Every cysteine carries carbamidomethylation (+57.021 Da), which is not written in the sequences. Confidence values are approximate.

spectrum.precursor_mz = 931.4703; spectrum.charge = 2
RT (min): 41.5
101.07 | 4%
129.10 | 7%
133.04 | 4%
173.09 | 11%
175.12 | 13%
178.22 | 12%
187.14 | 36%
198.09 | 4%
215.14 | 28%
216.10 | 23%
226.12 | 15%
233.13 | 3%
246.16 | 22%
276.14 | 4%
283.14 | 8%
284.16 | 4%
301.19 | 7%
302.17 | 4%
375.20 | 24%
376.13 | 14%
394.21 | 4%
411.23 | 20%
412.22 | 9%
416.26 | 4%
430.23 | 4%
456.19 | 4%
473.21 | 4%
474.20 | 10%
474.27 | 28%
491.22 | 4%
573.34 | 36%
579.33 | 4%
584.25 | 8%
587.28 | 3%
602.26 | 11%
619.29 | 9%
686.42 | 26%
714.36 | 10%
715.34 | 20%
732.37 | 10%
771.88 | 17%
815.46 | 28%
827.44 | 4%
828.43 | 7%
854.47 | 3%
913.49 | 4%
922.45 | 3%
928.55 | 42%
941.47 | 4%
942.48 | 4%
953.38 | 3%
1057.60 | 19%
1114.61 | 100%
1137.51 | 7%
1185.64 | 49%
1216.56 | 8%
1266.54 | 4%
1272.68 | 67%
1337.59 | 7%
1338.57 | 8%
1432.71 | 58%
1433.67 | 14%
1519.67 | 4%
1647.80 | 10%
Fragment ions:
| m/z | ion |
|---|---|
| 101.07 | Imm-Q |
| 133.04 | Imm-C(cam) |
| 175.12 | y(1) |
| 187.14 | a(2) |
| 198.09 | internal SQ-H2O |
| 215.14 | b(2) |
| 216.10 | internal SQ |
| 246.16 | y(2) |
| 284.16 | b(3)-H2O |
| 302.17 | b(3) |
| 375.20 | y(3) |
| 376.13 | internal SQC |
| 412.22 | b(4)-H2O |
| 430.23 | b(4) |
| 474.27 | y(4) |
| 573.34 | y(5) |
| 686.42 | y(6) |
| 771.88 | y(14)-H2O++ |
| 815.46 | y(7) |
| 928.55 | y(8) |
| 1057.60 | y(9) |
| 1114.61 | y(10) |
| 1185.64 | y(11) |
| 1272.68 | y(12) |
| 1432.71 | y(13) |
| 1647.80 | y(15) |
Proposed sequence: TLSQCSAGELEIVVEAR
Match confidence: firm, 99%
Mods: only the fixed ones; Molecular formula: C77H132N22O29S; Mass error: +0.5 ppm; Matched intensity: 71%; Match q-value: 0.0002; Order not shown by the fragments: T1-L2

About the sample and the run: Synthetic tryptic peptide pools, 1 h LC gradient, Orbitrap Fusion Lumos, DDA with HCD, ion trap CID, ETD fragmentation methods. Sample details: run type: standard; material: synthetic tryptic peptide pool. Fragmentation method: HCD. Origin: chemical peptide synthesis.